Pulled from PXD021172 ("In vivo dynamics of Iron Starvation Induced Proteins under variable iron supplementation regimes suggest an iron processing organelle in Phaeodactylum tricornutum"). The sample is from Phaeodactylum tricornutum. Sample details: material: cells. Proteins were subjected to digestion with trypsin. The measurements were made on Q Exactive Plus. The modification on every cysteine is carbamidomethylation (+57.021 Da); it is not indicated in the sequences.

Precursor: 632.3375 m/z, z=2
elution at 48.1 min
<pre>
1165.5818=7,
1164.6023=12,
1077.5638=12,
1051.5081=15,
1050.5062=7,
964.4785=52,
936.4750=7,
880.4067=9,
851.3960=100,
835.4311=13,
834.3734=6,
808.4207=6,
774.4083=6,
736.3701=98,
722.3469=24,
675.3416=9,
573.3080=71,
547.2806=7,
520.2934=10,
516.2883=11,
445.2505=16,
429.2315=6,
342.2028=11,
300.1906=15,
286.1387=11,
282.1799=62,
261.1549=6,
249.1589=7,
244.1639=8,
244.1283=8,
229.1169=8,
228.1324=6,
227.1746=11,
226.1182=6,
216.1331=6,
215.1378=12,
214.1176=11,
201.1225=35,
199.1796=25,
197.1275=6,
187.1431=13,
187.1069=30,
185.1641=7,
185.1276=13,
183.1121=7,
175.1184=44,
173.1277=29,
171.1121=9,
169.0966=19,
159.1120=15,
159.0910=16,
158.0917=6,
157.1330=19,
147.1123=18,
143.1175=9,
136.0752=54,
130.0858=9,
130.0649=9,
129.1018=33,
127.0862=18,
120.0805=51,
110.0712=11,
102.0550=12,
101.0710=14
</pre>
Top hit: VSLLDYGAGNVR
Chance of being right: 0.99
Chemical formula: C55H90N16O18 | Monoisotopic mass: 1262.6619 Da | Intensity explained: 63% | Precursor neutral mass: 1262.660 Da
Fragment annotation:
136.0752 Imm-Y
158.0917 y1-NH3+
159.1120 a2+
169.0966 b2-H2O+
173.1277 int. SL-CO
175.1184 y1+
183.1121 int. SL-H2O
187.1069 b2+
199.1796 int. LL-CO
201.1225 int. SL
214.1176 int. NV
227.1746 int. LL
229.1169 int. LD
282.1799 b3-H2O+
300.1906 b3+
342.2028 int. LLD
429.2315 int. SLLD
445.2505 y4+
516.2883 y5+
573.3080 y6+
736.3701 y7+
834.3734 y8-NH3+
851.3960 y8+
964.4785 y9+
1077.5638 y10+
1164.6023 y11+